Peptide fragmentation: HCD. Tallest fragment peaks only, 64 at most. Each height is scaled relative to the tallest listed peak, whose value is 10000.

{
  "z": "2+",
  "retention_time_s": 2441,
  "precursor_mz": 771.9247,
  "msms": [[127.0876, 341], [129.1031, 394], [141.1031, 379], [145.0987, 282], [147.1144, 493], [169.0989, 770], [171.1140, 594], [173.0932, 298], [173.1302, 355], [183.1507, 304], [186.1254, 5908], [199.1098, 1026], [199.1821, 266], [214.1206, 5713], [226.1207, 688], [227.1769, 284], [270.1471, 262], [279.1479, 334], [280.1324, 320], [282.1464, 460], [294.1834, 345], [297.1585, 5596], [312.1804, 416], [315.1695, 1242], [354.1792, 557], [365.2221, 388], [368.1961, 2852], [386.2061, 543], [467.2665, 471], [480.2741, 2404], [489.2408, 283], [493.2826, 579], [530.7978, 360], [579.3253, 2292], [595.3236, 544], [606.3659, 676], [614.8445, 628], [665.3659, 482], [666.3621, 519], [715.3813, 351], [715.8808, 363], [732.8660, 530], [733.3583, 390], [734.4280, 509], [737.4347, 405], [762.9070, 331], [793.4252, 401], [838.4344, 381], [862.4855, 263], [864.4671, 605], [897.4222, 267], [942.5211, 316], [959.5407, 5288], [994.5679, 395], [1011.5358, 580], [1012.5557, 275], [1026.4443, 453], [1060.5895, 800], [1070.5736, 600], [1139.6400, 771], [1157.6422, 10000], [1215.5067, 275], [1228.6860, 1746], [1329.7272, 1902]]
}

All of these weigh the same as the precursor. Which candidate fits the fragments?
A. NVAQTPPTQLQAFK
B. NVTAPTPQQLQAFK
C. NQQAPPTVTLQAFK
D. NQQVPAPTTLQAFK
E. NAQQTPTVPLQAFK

(B)
Matched b and y fragment ions: 9 for A, 20 for B, 5 for C, 5 for D and 5 for E.

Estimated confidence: near certain, 99%
Explained peaks:
mz,ion
147.1144,y1
294.1834,y2
365.2221,y3
493.2826,y4
606.3659,y5
734.4280,y6
862.4855,y7
959.5407,y8
480.2741,y8 2+
1060.5895,y9
530.7978,y9 2+
1157.6422,y10
579.3253,y10 2+
1228.6860,y11
614.8445,y11 2+
1329.7272,y12
665.3659,y12 2+
214.1206,b2
315.1695,b3
386.2061,b4
129.1031,y1-H2O
942.5211,y8-NH3
1139.6400,y10-H2O
297.1585,b3-H2O
368.1961,b4-H2O
186.1254,a2
141.1031,internal AP-CO
145.0987,internal TA-CO
169.0989,internal AP
171.1140,internal PT-CO
173.0932,internal TA
199.1098,internal PT
226.1207,internal PQ
270.1471,internal TAP
354.1792,internal PQQ
467.2665,internal PQQL
595.3236,internal PQQLQ
666.3621,internal PQQLQA